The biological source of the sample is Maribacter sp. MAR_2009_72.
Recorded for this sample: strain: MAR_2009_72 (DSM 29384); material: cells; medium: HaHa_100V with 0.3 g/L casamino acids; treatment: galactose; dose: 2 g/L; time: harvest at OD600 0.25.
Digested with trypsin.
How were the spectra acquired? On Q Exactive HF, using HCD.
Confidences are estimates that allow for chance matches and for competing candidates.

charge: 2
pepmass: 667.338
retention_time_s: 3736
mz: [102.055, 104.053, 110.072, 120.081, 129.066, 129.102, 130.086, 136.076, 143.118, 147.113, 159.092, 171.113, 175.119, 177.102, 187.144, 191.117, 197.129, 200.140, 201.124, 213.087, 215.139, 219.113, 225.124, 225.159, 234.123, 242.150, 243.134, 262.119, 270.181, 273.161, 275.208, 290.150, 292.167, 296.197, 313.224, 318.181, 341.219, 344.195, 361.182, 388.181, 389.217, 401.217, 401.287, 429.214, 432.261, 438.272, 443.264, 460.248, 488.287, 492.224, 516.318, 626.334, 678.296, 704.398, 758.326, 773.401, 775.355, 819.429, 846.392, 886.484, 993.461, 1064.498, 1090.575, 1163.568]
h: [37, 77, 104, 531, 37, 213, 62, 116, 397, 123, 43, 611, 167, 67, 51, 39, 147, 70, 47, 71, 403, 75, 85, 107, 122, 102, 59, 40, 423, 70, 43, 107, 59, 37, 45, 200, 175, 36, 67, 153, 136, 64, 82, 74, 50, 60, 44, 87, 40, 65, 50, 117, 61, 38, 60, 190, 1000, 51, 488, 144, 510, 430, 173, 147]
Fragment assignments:
175.12: y1
492.22: y4
775.36: y6
388.18: y6^2+
846.39: y7
993.46: y8
1064.50: y9
1163.57: y10
171.11: b2
270.18: b3
341.22: b4
488.29: b5
758.33: y6-NH3
143.12: a2
313.22: a4
191.12: int AF-CO
219.11: int AF
290.15: int AFA
318.18: int VAF
389.22: int VAFA
102.06: imm. E
104.05: imm. M
120.08: imm. F
159.09: imm. W
Likeliest peptide: AVVAFAPWGMER
Probability: 99%
Modifications: none
Bonds covered: 7 of 11
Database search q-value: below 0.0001
Residues the ladder does not order: A1-V2, P7-W8, G9-E11